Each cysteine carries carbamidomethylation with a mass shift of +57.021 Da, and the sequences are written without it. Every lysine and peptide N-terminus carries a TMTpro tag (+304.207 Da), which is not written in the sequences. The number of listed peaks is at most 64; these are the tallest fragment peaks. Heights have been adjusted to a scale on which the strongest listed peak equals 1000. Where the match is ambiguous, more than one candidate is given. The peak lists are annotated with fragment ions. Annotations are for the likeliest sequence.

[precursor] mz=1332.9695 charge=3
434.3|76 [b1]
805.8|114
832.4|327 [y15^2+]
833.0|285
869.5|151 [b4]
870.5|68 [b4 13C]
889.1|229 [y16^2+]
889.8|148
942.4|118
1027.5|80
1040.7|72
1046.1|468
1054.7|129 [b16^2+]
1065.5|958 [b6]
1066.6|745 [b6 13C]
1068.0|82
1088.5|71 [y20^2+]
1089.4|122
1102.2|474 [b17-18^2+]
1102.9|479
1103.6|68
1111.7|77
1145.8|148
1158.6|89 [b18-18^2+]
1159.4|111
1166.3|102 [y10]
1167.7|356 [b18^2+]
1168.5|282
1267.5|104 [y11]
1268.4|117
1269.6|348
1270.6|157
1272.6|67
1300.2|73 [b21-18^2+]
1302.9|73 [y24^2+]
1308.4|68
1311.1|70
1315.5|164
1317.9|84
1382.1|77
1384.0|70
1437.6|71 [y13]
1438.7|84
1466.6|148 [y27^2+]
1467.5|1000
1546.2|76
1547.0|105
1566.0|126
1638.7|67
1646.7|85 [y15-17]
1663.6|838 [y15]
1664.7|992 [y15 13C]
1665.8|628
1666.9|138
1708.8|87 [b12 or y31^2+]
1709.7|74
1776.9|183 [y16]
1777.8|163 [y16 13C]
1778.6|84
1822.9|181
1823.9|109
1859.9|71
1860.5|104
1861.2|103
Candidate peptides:
1) EFCQPVPACDSILGQTLLPEGLTSDAQCDDSLR, probability 90%
Modified residues: only the fixed ones | Molecular formula: C162[13C]7H271N43[15N]2O60S3 | Theoretical neutral mass: 3995.8876 Da | Share of listed intensity explained: 49% | Backbone bonds with an ion: 11 of 32 | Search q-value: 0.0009 | Source protein: Alpha-tocopherol transfer protein-like (TTPAL, Q9BTX7) | Protein positions: 300-332 | Organism: Homo sapiens | Neutral mass: 3995.887 Da | Stretches of unproven order: F2-Q4, P5-V6, P7-C9, D10-L13, G14-T16, P19-E20, G21-L22, S24-R33

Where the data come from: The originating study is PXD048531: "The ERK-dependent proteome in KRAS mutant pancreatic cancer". Organism of origin: Homo sapiens. The study maps ERK-dependent protein and phosphosite changes in KRAS mutant pancreatic cancer cell lines treated with the selective ERK1/2 inhibitor SCH772984 or DMSO for 1 and 24 h. Each cell line forms one TMTpro 16-plex set (quadruplicates per condition and time), fractionated by high-pH reversed phase and analysed for global proteome and Fe-NTA/TiO2-enriched phosphoproteome. Protease used: trypsin. How were the spectra acquired? On Orbitrap Fusion Lumos, using CID. The fragment scans are low resolution (about ±0.5 m/z).